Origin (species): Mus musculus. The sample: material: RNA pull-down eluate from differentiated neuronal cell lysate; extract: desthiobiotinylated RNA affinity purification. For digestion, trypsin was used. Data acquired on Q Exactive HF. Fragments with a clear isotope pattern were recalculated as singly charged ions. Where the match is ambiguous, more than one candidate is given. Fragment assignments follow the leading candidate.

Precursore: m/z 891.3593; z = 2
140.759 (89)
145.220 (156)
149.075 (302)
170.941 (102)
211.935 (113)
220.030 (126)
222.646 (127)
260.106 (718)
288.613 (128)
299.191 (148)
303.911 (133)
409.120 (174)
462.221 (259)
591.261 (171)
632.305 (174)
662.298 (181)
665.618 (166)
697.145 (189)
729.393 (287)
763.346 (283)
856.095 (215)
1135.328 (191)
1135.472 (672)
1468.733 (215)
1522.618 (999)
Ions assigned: 260.106 b(2) | 462.221 y(4) | 591.261 y(5) | 662.298 y(6) | 763.346 y(7) | 1135.472 y(10) | 1522.618 y(14)
Candidate: MQNDSAENETAEGEEK - probable
Error: -1.0 ppm | Intensity explained: 52% | Protein's organism: Mus musculus